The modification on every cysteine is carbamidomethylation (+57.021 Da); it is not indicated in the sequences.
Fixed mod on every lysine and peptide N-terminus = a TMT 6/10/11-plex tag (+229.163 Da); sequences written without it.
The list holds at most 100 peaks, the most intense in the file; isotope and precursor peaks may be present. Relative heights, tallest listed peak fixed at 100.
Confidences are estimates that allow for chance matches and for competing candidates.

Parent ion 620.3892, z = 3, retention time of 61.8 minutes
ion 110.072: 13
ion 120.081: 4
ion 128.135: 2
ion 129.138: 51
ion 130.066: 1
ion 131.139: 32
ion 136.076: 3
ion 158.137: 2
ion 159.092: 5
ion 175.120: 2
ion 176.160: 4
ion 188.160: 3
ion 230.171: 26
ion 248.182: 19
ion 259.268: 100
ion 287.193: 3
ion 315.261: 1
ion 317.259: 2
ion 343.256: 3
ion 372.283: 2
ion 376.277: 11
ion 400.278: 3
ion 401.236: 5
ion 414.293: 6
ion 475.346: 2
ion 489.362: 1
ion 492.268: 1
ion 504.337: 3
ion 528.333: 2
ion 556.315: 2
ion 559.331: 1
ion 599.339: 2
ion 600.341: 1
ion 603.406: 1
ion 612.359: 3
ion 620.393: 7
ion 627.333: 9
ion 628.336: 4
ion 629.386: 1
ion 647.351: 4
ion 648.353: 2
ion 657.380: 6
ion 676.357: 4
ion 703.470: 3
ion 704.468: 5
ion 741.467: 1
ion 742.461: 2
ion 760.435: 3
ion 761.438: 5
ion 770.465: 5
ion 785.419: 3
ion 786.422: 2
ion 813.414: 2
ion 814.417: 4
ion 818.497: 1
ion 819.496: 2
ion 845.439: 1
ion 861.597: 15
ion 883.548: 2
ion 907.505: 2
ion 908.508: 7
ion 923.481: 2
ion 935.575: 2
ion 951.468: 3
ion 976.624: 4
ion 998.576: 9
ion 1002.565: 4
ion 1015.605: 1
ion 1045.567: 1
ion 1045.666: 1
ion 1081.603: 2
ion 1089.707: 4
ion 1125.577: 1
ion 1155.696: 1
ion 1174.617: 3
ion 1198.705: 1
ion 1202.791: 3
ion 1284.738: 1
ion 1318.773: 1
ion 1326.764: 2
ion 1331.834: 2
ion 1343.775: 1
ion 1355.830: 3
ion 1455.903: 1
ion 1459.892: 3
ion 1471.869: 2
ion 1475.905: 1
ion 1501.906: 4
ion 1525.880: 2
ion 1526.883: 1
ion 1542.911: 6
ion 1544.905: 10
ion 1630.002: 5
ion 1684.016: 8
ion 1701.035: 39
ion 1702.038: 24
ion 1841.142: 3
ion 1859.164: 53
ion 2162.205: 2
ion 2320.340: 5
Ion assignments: 128.14: tag reporter | 129.14: tag reporter | 131.14: tag reporter | 230.17: cleaved tag | 287.19: b1 | 372.28: a2 | 376.28: y1 | 400.28: b2 | 504.34: y2 | 528.33: b3 | 620.39: parent 3+ | 629.39: a4 | 657.38: b4 | 770.47: b5 | 861.60: y3 | 883.55: b6 | 976.62: y4 | 998.58: b7 | 1089.71: y5 | 1202.79: y6 | 1331.83: y7 | 1355.83: b8 | 1459.89: y8 | 1859.16: parent
Match: GIQELIDKQK (confident)
Formula: C75[13C]12H150N17[15N]3O23
Theoretical neutral mass: 1858.1496 Da
Mass error: -2.1 ppm
Measured neutral mass: 1858.146 Da
Stretches of unproven order: none
Likely co-fragmented peptide: GNPEWHFIGSLQSR/3 at m/z 619.66, with 175.12: y1 | 401.24: b2 | 627.33: b4 | 647.35: y6 | 760.44: y7 | 813.41: b5 | 907.51: y8

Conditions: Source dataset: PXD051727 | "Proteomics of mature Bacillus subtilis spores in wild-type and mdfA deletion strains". Taxon: Bacillus subtilis PY79. The sample: strain: PY79; material: mature spores; extract: high pH reversed-phase peptide fraction; fraction: 6. Proteolysis was carried out with trypsin. MS/MS acquired on Orbitrap Fusion.